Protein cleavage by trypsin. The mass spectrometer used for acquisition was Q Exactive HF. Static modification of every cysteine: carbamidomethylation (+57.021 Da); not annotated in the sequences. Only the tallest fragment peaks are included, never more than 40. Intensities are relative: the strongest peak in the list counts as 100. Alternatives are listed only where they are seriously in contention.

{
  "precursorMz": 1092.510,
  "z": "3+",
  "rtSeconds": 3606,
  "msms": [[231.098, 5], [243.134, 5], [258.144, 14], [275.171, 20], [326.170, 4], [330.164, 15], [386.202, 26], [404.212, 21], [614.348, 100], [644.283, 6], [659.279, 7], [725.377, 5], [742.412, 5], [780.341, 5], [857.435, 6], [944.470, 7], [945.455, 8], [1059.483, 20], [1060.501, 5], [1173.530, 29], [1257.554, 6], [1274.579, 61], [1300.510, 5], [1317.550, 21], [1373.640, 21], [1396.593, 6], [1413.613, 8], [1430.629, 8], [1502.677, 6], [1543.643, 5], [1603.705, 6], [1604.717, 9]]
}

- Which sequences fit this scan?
  TVEANESDQTNQIEITEVTNDSDQPIEQK (0.99)

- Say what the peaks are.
  275.171: y2+, 404.212: y3+, 614.348: y5+, 742.412: y6+, 857.435: y7+, 944.470: y8+, 1059.483: y9+, 1173.530: y10+, 1274.579: y11+, 1373.640: y12+, 1502.677: y13+, 1603.705: y14+, 330.164: b3+, 644.283: b6+, 1317.550: b12+, 1430.629: b13+, 258.144: y2-NH3+, 386.202: y3-H2O+, 725.377: y6-NH3+, 1257.554: y11-NH3+, 1300.510: b12-NH3+, 1413.613: b13-NH3+, 231.098: internal TE, 243.134: internal IE, 1604.717: y14+ M+1

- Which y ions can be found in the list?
  y2, y3, y5, y6, y7, y8, y9, y10, y11, y12, y13 and y14.